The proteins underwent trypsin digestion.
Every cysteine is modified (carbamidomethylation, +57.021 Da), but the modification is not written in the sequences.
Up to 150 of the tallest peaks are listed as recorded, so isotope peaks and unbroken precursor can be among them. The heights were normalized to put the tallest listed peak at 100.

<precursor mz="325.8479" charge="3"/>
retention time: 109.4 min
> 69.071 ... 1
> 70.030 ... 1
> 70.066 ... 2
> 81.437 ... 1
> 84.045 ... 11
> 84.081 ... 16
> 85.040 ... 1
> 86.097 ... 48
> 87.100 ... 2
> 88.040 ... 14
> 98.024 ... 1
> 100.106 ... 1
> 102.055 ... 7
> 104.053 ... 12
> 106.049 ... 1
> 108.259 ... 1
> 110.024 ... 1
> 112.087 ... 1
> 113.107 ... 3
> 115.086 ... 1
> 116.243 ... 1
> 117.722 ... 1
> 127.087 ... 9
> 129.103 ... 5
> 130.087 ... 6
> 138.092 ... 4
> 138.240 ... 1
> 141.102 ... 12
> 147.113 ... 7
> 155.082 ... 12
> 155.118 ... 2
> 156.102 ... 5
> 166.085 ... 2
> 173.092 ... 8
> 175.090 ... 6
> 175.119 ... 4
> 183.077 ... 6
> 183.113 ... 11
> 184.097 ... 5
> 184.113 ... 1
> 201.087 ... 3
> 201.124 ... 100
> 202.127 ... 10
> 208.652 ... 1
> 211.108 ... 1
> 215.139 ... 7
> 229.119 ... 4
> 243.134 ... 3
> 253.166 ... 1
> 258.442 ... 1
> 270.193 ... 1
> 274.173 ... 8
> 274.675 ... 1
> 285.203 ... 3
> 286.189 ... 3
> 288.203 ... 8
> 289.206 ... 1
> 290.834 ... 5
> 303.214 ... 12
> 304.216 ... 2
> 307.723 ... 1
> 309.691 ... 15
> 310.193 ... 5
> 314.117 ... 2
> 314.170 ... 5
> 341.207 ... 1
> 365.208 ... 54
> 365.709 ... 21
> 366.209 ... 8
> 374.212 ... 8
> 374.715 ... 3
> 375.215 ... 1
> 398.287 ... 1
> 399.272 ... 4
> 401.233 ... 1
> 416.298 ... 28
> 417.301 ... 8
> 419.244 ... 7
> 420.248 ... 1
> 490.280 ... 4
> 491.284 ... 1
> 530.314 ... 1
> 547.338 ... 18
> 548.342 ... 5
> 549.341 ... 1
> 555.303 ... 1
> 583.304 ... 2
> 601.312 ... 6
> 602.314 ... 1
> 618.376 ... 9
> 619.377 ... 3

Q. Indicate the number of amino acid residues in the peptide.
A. Residue count: 8.

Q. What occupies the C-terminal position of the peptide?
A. K, lysine.

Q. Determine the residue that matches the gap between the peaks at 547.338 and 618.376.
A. Delta = 71.038; match: alanine (A) (residue mass 71.037).

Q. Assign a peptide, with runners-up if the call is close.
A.
* DLEAMLRK (firm, 99%)

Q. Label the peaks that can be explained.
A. {"84.045": "immonium E-H2O", "84.081": "immonium K-NH3", "86.097": "immonium L/I", "87.100": "immonium L/I isotope", "88.040": "a1", "102.055": "immonium E", "104.053": "immonium M", "112.087": "immonium R-NH3", "129.103": "y1-H2O", "130.087": "y1-NH3", "147.113": "y1", "173.092": "int EA-CO", "183.077": "int EA-H2O", "201.087": "int EA", "201.124": "a2", "202.127": "a2 isotope", "208.652": "y3^2+", "211.108": "b2-H2O", "215.139": "int LE-CO", "229.119": "b2", "243.134": "int LE", "270.193": "int LR", "274.173": "y4^2+", "274.675": "y4^2+ isotope", "285.203": "y2-H2O", "286.189": "y2-NH3", "303.214": "y2", "304.216": "y2 isotope", "309.691": "y5^2+", "310.193": "y5^2+ isotope", "314.170": "int LEA", "365.208": "y6-H2O^2+", "365.709": "y6-H2O^2+ isotope", "366.209": "y6-H2O^2+ 2nd isotope", "374.212": "y6^2+", "374.715": "y6^2+ isotope", "375.215": "y6^2+ 2nd isotope", "398.287": "y3-H2O", "399.272": "y3-NH3", "401.233": "int MLR", "416.298": "y3", "417.301": "y3 isotope", "530.314": "y4-NH3", "547.338": "y4", "548.342": "y4 isotope", "549.341": "y4 2nd isotope", "618.376": "y5", "619.377": "y5 isotope"}